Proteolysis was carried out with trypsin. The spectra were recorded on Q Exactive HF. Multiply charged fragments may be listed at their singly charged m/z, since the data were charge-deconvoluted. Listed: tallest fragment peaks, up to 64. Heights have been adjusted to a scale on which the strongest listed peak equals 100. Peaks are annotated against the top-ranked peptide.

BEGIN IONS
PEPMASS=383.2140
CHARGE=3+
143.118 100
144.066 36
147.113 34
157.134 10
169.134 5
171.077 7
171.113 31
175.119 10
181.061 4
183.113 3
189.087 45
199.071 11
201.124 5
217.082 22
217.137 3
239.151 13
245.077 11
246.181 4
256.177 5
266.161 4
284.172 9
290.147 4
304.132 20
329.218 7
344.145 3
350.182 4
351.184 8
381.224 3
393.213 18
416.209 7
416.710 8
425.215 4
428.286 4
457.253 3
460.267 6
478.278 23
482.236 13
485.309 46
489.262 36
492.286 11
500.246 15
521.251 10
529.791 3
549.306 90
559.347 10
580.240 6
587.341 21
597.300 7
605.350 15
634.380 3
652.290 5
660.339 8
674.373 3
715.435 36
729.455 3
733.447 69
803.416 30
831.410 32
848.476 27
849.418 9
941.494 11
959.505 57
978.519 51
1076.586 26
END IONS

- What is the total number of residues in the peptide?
  Residue count: 10.

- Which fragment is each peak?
  147.11 = y1 | 284.17 = y2 | 381.22 = y3 | 478.28 = y4 | 634.38 = y5 | 733.45 = y6 | 848.48 = y7 | 489.26 = y8²⁺ | 1076.59 = y9 | 171.11 = b2 | 266.16 = y2-H2O | 460.27 = y4-H2O | 959.51 = y8-H2O | 529.79 = y9-H2O²⁺ | 143.12 = a2 | 344.15 = int(VED) | 500.25 = int(EDVR)

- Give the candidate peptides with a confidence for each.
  {"AVEDVRPPHK": 0.99}

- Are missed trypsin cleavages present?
  There are none.

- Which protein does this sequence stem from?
  Mitogen-activated protein kinase kinase kinase kinase 4 (Map4k4, P97820), residues 745 to 754 (other genes whose proteins hold it: 1).

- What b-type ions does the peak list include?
  b2.